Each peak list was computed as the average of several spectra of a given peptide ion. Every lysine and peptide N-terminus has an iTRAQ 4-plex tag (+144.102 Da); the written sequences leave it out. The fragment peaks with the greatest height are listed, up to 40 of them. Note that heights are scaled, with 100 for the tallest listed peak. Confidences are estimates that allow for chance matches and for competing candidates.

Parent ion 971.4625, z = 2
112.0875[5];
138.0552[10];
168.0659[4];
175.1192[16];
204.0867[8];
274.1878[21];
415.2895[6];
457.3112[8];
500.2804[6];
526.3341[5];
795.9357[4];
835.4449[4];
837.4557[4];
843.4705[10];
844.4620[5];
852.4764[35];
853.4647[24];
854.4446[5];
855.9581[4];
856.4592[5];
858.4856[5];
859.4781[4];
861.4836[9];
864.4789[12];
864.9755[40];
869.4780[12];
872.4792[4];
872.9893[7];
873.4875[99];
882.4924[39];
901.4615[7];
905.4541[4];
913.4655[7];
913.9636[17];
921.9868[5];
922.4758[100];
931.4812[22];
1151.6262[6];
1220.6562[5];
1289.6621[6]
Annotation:
- 175.1192: y1
- 274.1878: y2
- 500.2804: y4
- 853.4647: y8
- 1151.6262: y11
- 457.3112: b2
- 835.4449: y8-H2O
- 1220.6562: y12-H3PO4
- 526.3341: b3-H3PO4
- 922.4758: precursor-H3PO4(2+)
- 112.0875: R-NH3 immonium
Plausible peptides:
#1 RRS[+79.9663]S[+79.9663]GLQPQGAPEVR (confidence 0.99)
Modifications: phosphorylation on S3 and phosphorylation on S4; Calculated mass: 1940.9105 Da; Share of listed intensity explained: 33%; Residues the ladder does not order: R1-R2, G5-Q7, P8-A11, P12-E13

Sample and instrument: The sample was taken from Mus musculus. The fragments were produced by HCD.